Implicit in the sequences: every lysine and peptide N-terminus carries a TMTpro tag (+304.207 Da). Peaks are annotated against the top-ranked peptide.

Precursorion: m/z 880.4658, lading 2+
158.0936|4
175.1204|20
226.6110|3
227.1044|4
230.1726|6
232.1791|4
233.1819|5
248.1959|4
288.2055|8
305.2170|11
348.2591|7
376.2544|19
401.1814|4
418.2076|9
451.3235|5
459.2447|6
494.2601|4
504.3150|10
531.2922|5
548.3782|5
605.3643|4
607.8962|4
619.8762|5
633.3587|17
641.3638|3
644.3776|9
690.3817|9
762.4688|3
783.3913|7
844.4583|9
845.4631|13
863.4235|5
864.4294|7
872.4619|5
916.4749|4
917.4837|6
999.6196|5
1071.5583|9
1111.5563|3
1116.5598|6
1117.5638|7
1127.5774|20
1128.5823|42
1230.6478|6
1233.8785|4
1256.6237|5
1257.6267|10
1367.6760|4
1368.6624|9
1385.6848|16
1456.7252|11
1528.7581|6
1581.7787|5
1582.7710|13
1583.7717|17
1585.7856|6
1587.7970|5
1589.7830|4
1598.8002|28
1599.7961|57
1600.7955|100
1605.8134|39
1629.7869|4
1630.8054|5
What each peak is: y1 175.1204, y11 1127.5774, b1 376.2544, b3 633.3587, whole tag 305.2170, b2 504.3150, y8 844.4583, y6 644.3776, y4 418.2076, b4 690.3817, a1 348.2591, b8 isotope 1117.5638, b8 1116.5598, y12 1256.6237, y5 531.2922, a3 605.3643, y4-NH3 401.1814, b6 916.4749, y1-NH3 158.0936
Likeliest peptide: AQEGPEAEIIGGER
Confidence in the match: 0.99
Explained intensity: 26% | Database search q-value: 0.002 | Protein's organism: Mus musculus | Measured neutral mass: 1758.917 Da | Order not shown by the fragments: P5-E6, A7-E8, G11-E13

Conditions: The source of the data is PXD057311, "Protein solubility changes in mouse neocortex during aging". This one is from Mus musculus. Sample conditions: run type: fraction series; material: neocortex; fraction: basic pH fraction 20. Proteolytic enzyme: trypsin. The spectra come from Orbitrap Exploris 480, and fragmentation was by HCD.